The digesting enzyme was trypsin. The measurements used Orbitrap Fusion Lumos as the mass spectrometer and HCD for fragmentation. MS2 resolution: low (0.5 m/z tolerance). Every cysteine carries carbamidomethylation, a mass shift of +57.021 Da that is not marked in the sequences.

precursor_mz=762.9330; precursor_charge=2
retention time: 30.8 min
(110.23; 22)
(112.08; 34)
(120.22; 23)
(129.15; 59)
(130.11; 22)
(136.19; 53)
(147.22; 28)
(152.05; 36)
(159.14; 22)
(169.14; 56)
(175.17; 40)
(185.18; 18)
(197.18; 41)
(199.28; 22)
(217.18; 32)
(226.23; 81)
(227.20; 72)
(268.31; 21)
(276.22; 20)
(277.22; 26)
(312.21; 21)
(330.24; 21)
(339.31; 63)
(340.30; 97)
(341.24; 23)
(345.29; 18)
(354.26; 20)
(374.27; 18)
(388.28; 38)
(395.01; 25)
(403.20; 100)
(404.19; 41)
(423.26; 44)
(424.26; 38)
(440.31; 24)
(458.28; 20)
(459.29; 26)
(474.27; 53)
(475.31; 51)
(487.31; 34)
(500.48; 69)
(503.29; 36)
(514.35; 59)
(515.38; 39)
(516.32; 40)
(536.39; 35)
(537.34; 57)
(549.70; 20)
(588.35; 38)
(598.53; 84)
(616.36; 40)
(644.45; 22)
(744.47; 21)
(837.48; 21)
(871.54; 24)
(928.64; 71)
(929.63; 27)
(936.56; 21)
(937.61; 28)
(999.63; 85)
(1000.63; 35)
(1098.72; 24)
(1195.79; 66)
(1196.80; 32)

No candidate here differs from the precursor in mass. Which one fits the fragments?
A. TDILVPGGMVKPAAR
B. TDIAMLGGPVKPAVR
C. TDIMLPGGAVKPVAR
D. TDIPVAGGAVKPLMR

D - TDIPVAGGAVKPLMR. Matching the b and y ions to the spectrum gives 5 for A, 7 for B, 6 for C and 13 for D.

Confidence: 0.99
Assigned peaks: [(175.17, "y1"), (217.18, "b2"), (312.21, "b3-H2O"), (330.24, "b3"), (500.48, "y10^2"), (516.32, "y4"), (598.53, "y12^2"), (644.45, "y5"), (871.54, "y8"), (928.64, "y9"), (929.63, "y9 13C"), (999.63, "y10"), (1000.63, "y10 13C"), (1098.72, "y11"), (1195.79, "y12"), (1196.80, "y12 13C")]